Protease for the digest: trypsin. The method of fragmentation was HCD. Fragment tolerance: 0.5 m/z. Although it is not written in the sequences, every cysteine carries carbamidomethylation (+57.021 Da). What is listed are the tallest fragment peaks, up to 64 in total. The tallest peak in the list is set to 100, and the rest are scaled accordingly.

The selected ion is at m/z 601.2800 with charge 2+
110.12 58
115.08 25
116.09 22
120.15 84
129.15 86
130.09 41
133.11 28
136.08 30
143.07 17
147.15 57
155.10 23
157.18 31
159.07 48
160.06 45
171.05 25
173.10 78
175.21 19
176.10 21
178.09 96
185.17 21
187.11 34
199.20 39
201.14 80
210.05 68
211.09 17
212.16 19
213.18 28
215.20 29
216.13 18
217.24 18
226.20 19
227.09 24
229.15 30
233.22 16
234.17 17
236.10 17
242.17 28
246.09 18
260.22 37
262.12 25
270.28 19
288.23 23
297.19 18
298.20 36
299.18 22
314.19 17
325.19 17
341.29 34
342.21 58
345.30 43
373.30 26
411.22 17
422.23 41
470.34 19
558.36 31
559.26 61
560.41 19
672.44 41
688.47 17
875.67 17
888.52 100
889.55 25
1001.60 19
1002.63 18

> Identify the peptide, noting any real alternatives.
AELSELHCDK (99%)

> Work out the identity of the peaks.
| m/z | ion |
|---|---|
| 110.12 | imm H |
| 129.15 | y1-H2O |
| 147.15 | y1 |
| 173.10 | a2 |
| 201.14 | b2 |
| 262.12 | y2 |
| 314.19 | b3 |
| 373.30 | a4 |
| 422.23 | y3 |
| 559.26 | y4 |
| 560.41 | y4 M+1 |
| 672.44 | y5 |
| 888.52 | y7 |
| 889.55 | y7 M+1 |
| 1001.60 | y8 |

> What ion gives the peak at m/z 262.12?
m/z 262.12 is assigned as y2, that is, the last 2 residues (DK), charge 1+.

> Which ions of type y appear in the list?
y1, y2, y3, y4, y5, y7 and y8.